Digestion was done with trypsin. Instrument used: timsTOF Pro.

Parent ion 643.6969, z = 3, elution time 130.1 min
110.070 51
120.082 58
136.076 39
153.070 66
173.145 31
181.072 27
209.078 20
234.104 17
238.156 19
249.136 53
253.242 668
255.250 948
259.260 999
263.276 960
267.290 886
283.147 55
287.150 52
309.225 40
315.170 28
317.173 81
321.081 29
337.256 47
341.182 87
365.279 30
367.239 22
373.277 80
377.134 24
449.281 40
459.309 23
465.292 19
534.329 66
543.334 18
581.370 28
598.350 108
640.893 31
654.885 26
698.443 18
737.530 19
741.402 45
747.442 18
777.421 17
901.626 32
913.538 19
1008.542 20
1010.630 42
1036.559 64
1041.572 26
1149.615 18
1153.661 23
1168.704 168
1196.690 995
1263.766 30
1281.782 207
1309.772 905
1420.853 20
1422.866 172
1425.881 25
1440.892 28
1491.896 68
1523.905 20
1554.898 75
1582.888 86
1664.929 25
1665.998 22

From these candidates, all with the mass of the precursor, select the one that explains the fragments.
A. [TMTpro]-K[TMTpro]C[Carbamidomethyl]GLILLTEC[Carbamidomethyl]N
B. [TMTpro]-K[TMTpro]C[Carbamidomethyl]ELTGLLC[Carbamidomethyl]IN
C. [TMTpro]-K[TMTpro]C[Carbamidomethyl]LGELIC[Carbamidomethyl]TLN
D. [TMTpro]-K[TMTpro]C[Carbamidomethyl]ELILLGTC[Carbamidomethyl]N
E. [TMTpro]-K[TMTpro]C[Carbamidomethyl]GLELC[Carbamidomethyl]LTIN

Choice C, [TMTpro]-K[TMTpro]C[Carbamidomethyl]LGELIC[Carbamidomethyl]TLN.

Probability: 98%
Interpreted peaks:
m/z 449.281: b2(2+)
m/z 534.329: b4(2+)
m/z 737.530: b1
m/z 1010.630: b3
m/z 1168.704: a5
m/z 1196.690: b5
m/z 1281.782: a6
m/z 1309.772: b6
m/z 1422.866: b7
m/z 1554.898: a8
m/z 1582.888: b8